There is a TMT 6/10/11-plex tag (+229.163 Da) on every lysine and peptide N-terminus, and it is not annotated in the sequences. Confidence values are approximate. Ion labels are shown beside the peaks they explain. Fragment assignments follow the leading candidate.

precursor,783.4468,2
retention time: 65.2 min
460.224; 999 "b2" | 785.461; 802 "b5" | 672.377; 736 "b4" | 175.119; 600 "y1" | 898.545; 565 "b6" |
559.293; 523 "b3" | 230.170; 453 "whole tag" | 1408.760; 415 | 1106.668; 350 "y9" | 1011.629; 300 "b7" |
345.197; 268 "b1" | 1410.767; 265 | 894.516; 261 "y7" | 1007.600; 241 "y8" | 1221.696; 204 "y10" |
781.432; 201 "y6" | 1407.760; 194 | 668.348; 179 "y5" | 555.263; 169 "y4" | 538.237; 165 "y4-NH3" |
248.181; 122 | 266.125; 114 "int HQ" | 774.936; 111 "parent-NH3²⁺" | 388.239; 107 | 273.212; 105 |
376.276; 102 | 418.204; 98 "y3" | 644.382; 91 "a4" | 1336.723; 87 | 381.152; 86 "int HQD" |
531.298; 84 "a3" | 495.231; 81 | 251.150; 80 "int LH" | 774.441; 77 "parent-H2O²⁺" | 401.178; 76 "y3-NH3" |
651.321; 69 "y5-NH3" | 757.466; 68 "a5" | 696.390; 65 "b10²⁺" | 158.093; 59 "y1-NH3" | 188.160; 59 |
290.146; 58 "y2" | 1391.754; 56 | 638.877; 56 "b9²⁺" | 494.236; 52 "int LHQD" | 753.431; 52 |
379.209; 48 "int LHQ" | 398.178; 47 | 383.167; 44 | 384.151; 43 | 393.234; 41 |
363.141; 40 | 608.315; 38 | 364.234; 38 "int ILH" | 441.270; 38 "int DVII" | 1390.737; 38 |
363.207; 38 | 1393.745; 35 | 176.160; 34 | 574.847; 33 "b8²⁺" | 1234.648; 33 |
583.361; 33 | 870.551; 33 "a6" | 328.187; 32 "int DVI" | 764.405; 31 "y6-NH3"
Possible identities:
  DDVIIILHQDR | 99%
Modified residues: only the fixed ones; Molecular formula: C66[13C]4H117N18[15N]O21; Precursor error: +0.9 ppm; Matched intensity: 80%; Measured neutral mass: 1564.879 Da

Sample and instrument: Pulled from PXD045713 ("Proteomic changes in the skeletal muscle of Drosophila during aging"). Taxonomy: Drosophila melanogaster. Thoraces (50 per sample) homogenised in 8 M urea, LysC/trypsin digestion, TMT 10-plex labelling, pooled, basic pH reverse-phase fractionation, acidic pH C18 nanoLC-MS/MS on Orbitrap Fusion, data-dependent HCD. Enzymatic digestion was performed using trypsin. Precursors were fragmented using HCD; instrument: Orbitrap Fusion.